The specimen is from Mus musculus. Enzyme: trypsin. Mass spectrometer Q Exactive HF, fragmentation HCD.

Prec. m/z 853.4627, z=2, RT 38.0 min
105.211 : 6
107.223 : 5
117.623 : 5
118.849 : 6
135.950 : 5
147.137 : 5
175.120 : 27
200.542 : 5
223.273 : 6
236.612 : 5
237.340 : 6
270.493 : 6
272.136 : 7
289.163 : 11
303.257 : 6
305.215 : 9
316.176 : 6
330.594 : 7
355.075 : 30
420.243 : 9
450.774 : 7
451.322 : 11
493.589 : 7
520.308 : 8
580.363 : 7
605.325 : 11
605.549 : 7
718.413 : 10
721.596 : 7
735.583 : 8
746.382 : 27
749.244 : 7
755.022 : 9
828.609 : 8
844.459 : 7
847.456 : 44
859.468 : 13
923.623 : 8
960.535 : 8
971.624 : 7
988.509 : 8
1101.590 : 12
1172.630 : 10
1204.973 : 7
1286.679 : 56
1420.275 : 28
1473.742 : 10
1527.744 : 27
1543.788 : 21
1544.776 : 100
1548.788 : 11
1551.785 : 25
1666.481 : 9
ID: [TMTpro]-DNALELSQLENR [secure]
Modified residues: a TMTpro tag on the N-terminus
Error: +8.3 ppm
Explained intensity: 37%
From protein: Angiopoietin-related protein 2 (Angptl2, Q9R045)
Species: Mus musculus
Order not fixed by the main ion series: S7-E10
Fragment annotation: 1286.679: y11, 847.456: b5, 175.120: y1, 746.382: y6, 859.468: y7, 1101.590: y9, 605.325: b3, 289.163: y2, 718.413: b4, 1172.630: y10, 420.243: b1, 305.215: whole tag, 988.509: y8, 960.535: b6, 844.459: parent-H2O++, 272.136: y2-NH3